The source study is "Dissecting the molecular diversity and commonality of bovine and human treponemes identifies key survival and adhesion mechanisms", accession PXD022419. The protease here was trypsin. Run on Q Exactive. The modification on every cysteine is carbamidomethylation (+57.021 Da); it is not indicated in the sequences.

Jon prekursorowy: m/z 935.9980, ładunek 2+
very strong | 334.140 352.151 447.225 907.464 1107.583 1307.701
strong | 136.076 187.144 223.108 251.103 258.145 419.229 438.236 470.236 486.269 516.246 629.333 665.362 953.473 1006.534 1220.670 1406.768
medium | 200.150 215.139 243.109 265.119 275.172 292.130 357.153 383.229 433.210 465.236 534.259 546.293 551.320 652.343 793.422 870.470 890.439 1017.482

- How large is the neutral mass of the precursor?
  Neutral mass: 1869.981 Da; formula: (m/z − 1.00728) × 2.

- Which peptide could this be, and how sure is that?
  SYTIVSLTVNQNIYQK (99%)

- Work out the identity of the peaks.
  imm. Y at 136.076 | internal TI-CO at 187.144 | internal TI at 215.139 | a2 at 223.108 | internal NQ at 243.109 | b2 at 251.103 | y2-NH3 at 258.145 | internal YT at 265.119 | y2 at 275.172 | internal YQ at 292.130 | b3-H2O at 334.140 | b3 at 352.151 | internal NQN at 357.153 | y3 at 438.236 | b4-H2O at 447.225 | b4 at 465.236 | internal NQNI at 470.236 | b5-H2O at 546.293 | y4 at 551.320 | y5 at 665.362 | y6 at 793.422 | y7-NH3 at 890.439 | y7 at 907.464 | y8 at 1006.534 | y9 at 1107.583 | y10 at 1220.670 | y11 at 1307.701 | y12 at 1406.768